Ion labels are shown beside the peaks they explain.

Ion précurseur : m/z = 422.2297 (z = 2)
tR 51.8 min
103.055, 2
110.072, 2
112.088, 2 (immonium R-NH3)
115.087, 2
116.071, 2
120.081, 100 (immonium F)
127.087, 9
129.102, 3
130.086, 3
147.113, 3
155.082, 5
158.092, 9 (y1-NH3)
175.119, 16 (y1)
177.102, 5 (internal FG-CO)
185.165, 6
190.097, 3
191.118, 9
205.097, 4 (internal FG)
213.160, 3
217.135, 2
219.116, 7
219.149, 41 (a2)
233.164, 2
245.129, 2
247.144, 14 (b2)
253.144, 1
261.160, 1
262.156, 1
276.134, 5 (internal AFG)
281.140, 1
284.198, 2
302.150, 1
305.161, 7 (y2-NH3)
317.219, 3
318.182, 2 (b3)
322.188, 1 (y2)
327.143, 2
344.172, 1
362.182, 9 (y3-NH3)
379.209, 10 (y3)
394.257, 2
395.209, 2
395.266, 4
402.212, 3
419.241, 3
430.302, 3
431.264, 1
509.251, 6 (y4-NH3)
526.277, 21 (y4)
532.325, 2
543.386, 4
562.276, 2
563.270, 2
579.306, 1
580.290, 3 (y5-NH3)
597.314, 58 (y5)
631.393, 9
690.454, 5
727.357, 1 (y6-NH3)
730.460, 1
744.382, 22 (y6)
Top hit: VFAFGFR, probability 99%
Modifications: none | Calculated mass: 842.4439 Da | Precursor mass error: +1.1 ppm | Matched intensity: 73% | Bonds covered: 6 of 6 | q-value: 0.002 | Organism: Drosophila melanogaster | Observed mass: 842.445 Da | Cleavage: one end was not made by the enzyme

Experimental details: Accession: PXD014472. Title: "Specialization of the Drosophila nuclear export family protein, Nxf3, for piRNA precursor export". The sample was prepared from Drosophila melanogaster. Enzyme used for proteolysis: trypsin. Precursors were fragmented using HCD; instrument: Q Exactive HF.